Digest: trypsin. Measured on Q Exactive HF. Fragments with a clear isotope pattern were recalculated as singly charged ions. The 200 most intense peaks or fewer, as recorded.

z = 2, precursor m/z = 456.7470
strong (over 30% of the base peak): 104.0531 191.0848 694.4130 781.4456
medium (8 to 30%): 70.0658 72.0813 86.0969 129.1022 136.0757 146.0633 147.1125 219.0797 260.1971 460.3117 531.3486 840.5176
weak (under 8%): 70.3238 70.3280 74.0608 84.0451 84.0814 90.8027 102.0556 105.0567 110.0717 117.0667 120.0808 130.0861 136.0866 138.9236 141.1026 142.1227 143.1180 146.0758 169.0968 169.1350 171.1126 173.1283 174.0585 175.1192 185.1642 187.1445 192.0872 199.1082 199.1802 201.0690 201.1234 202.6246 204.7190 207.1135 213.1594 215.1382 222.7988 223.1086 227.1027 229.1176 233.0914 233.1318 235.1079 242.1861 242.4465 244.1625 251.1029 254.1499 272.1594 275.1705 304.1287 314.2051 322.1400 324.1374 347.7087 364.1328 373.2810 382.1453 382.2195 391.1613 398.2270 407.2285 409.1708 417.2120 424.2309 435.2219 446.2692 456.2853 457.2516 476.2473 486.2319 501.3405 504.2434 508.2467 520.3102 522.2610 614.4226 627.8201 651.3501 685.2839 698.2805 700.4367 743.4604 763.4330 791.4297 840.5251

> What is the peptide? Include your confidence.
  MSYASILK (99%)

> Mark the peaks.
m/z 147.11: y1 +K
m/z 260.20: y2 +L
m/z 373.28: y3 +I
m/z 460.31: y4 +S
m/z 531.35: y5 +A
m/z 694.41: y6 +Y
m/z 347.71: y6 2+
m/z 781.45: y7 +S
m/z 219.08: b2 +MS
m/z 382.15: b3 +Y
m/z 129.10: y1-H2O
m/z 130.09: y1-NH3
m/z 242.19: y2-H2O
m/z 763.43: y7-H2O
m/z 382.22: y7-H2O 2+
m/z 201.07: b2-H2O
m/z 364.13: b3-H2O
m/z 191.08: a2
m/z 173.13: internal SI-CO
m/z 201.12: internal SI
m/z 207.11: internal YA-CO
m/z 223.11: internal SY-CO
m/z 233.09: internal SY-H2O
m/z 235.11: internal YA
m/z 251.10: internal SY
m/z 254.15: internal ASI-H2O
m/z 272.16: internal ASI
m/z 304.13: internal SYA-H2O
m/z 314.21: internal SIL
m/z 322.14: internal SYA
m/z 409.17: internal SYAS
m/z 435.22: internal YASI
m/z 84.08: Imm-K-NH3
m/z 86.10: Imm-L/I
m/z 104.05: Imm-M
m/z 136.08: Imm-Y
m/z 105.06: Imm-M M+1
m/z 192.09: a2 M+1

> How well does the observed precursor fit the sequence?
Theoretical m/z = 456.7466, thus error = +0.9 ppm.